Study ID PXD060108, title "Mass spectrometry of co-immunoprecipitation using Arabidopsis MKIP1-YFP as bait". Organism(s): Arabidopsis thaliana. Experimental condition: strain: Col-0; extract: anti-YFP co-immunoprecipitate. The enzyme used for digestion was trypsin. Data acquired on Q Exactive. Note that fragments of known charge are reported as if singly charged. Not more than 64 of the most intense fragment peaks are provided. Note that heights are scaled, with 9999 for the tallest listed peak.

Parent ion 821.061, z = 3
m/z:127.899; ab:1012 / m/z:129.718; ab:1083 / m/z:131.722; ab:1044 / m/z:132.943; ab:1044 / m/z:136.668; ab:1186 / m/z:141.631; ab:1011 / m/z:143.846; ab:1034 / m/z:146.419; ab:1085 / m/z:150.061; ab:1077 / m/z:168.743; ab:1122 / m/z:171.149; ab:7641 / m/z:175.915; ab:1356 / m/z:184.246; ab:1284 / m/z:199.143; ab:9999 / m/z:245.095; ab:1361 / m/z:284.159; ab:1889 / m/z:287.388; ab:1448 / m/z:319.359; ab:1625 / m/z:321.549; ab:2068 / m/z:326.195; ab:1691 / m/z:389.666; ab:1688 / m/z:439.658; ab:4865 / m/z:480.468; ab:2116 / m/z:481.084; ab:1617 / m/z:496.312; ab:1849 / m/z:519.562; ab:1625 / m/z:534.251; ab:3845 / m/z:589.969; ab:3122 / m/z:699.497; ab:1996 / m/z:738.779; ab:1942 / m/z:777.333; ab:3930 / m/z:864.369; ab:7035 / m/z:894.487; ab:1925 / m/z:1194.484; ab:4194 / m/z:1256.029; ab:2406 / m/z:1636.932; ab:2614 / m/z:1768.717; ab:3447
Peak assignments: {"y(5)": 534.251, "y(7) +NE": 777.333, "y(8) +S": 864.369, "y(11) +SNE": 1194.484, "b(2) +VV": 199.143, "a(2)": 171.149, "int(VPS)": 284.159}
Suggested sequence: VVVPSVITATGDQSNESNESNEGK
Estimated confidence: possible
Lower-ranked matches: n/a
Precursor neutral mass: 2460.161 Da